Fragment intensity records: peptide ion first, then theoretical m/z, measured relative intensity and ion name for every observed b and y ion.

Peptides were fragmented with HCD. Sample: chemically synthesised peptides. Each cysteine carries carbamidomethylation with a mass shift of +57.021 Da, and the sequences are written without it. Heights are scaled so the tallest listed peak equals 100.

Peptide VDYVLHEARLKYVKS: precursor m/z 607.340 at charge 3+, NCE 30
106.050 11 y1
234.145 72 y2
333.213 11 y3
378.166 100 b3
447.282 4 y7^2
464.232 4 b8^2
477.234 18 b4
482.801 18 y8^2
496.277 11 y4
547.322 15 y9^2
590.318 4 b5
615.851 59 y10^2
624.372 3 y5
662.872 5 b11^2
672.393 88 y11^2
721.928 52 y12^2
727.377 3 b6
744.404 29 b12^2
793.938 14 b13^2
803.459 83 y13^2
860.973 84 y14^2
1093.636 6 y9
1230.695 4 y10

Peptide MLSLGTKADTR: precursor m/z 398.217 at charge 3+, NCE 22
175.119 1 y1
245.132 11 b2
276.167 36 y2
295.666 1 y5^2
332.164 1 b3
346.190 1 y6^2
366.210 1 b7^2
374.701 10 y7^2
391.194 1 y3
431.243 8 y8^2
459.242 1 b9^2
462.231 4 y4
474.759 100 y9^2
531.301 68 y10^2
590.326 2 y5
691.373 1 y6
748.395 4 y7
861.479 1 y8

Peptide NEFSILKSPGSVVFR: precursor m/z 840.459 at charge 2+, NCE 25
175.119 7 y1
244.093 21 b2
322.187 3 y2
391.161 20 b3
421.256 3 y3
478.193 21 b4
488.782 1 y9^2
520.324 1 y4
591.277 13 b5
601.866 5 y11^2
630.335 1 b12^2
645.382 15 y12^2
664.378 2 y6
679.869 1 b13^2
704.361 18 b6
718.917 41 y13^2
761.430 55 y7
783.438 6 y14^2
832.456 27 b7
848.462 100 y8
919.488 26 b8
976.557 52 y9
1016.541 1 b9
1089.641 43 y10
1202.726 8 y11
1259.663 1 b12
1289.758 11 y12
1358.731 2 b13
1436.826 4 y13

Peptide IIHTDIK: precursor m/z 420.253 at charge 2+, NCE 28
147.113 26 y1
227.175 20 b2
307.169 5 y5^2
363.711 5 y6^2
580.309 7 b5
613.330 100 y5
726.414 22 y6